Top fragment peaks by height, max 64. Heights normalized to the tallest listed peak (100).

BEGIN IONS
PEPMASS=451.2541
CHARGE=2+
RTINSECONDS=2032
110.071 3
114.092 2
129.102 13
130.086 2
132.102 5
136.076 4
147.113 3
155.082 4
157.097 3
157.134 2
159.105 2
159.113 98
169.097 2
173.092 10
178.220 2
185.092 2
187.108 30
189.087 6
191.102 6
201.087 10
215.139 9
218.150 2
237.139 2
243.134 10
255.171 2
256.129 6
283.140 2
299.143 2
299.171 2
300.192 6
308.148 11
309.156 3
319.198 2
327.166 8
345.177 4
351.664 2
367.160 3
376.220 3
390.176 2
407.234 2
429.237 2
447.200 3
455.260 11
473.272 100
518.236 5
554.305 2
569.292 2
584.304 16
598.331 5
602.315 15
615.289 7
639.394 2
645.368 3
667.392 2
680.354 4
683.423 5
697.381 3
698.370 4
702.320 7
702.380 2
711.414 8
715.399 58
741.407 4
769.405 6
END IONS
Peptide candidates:
#1 SVLEPGTAK (99%)
Modifications: none; Formula: C39H68N10O14; Matched intensity: 73%; Bond coverage: 7 of 8; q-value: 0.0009; Protein match: C2 domain-containing protein 2 (C2CD2, Q9Y426); Location: 612-620; Measured neutral mass: 900.494 Da; Order not fixed by the main ion series: S1-V2
Peak identities: 129.102 (y1-H2O), 130.086 (y1-NH3), 147.113 (y1), 155.082 (int. PG), 159.113 (a2), 169.097 (b2-H2O), 173.092 (int. TA), 187.108 (b2), 215.139 (int. LE-CO), 218.150 (y2), 237.139 (y5 2+), 243.134 (int. LE), 256.129 (int. PGT), 300.192 (b3), 319.198 (y3), 327.166 (int. PGTA), 376.220 (y4), 429.237 (b4), 455.260 (y5-H2O), 473.272 (y5), 584.304 (y6-H2O), 602.315 (y6), 698.370 (y7-NH3), 715.399 (y7)
Further peaks fit a co-eluting peptide: AESPAGHSF/2 at m/z 451.70, with 201.087 (b2), 390.176 (y3), 447.200 (y4), 518.236 (y5), 615.289 (y6), 702.320 (y7)

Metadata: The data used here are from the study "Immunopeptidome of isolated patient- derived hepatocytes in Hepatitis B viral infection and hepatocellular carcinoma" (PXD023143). Derived from Homo sapiens. Was there a digestion step? No, the peptides were measured without protease treatment. Acquisition details: instrument Orbitrap Fusion Lumos, fragmentation HCD.